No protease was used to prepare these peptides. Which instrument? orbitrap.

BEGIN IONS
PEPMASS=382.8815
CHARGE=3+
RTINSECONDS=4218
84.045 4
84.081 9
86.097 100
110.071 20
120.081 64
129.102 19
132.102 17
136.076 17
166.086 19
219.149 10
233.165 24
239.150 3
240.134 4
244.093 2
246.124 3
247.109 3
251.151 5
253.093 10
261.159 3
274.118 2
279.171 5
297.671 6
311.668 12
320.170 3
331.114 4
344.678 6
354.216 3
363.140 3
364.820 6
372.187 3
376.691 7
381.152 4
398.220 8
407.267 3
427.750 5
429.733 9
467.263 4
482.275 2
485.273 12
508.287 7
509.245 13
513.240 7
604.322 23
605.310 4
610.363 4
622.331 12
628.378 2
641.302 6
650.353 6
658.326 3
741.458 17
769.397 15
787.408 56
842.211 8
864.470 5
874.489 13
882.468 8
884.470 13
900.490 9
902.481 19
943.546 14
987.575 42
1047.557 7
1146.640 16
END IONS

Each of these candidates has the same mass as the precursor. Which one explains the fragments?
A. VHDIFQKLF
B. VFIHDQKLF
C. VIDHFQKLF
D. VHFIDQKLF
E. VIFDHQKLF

B; VFIHDQKLF. Matched b and y ions per candidate: 4 for A, 7 for B, 4 for C, 5 for D and 5 for E.

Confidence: confident
Assignments: 84.05 imm Q-NH3 | 84.08 imm K-NH3 | 86.10 imm L/I | 110.07 imm H | 120.08 imm F | 166.09 y1 | 219.15 a2 | 244.09 DQ internal | 251.15 IH internal | 253.09 HD internal | 261.16 y2-H2O | 279.17 y2 | 372.19 DQK internal | 381.15 HDQ internal | 398.22 FIH internal | 407.27 y3 | 482.28 b8-H2O 2+ | 485.27 DQKL internal | 509.25 HDQK internal | 650.35 y5 | 769.40 y6-H2O | 787.41 y6 | 882.47 y7-H2O | 900.49 y7 | 1047.56 y8